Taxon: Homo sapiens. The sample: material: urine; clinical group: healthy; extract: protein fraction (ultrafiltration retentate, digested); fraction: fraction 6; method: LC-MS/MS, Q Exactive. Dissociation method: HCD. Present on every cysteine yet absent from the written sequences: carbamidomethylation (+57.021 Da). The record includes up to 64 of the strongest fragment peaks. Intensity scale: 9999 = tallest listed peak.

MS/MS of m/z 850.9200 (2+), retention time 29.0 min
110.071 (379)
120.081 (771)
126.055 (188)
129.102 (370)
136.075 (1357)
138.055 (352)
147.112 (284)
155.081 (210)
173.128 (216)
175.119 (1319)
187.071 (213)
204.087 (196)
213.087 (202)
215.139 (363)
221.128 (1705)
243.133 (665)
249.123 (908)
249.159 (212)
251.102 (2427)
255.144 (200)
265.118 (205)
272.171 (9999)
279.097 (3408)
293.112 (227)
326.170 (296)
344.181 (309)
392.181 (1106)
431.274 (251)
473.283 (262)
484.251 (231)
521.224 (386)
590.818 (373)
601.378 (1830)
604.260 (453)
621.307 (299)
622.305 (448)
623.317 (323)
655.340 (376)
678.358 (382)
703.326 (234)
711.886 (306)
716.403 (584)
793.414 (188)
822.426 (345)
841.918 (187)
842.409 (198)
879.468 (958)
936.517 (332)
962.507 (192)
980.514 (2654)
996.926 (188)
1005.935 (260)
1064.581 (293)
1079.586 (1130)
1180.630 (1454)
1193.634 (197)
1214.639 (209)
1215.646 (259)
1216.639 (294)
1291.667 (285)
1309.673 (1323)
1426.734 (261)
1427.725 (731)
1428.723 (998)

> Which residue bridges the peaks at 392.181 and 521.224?
Between the peaks lies a gap of 129.043, matching glutamate (E), for which the residue mass is 129.043.

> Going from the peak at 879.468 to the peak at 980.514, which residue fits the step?
The gap is 101.046, which matches threonine (T), residue mass 101.048.

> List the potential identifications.
DYIETVTYDGIQRK
Confidence: high
Alternative assignments: n/a

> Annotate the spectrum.
147.112 → y1
431.274 → y3
601.378 → y5
716.403 → y6
879.468 → y7
980.514 → y8
1079.586 → y9
1180.630 → y10
590.818 → y10++
1309.673 → y11
655.340 → y11++
711.886 → y12++
793.414 → y13++
279.097 → b2
392.181 → b3
521.224 → b4
129.102 → y1-H2O
962.507 → y8-H2O
1291.667 → y11-H2O
604.260 → b5-H2O
703.326 → b6-H2O
251.102 → a2
841.918 → precursor-H2O++
842.409 → precursor-NH3++
215.139 → int IE-CO
243.133 → int IE
265.118 → int TY
326.170 → int IET-H2O
344.181 → int IET
136.075 → imm. Y

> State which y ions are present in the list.
y1, y3, y5, y6, y7, y8, y9, y10, y11, y12 and y13.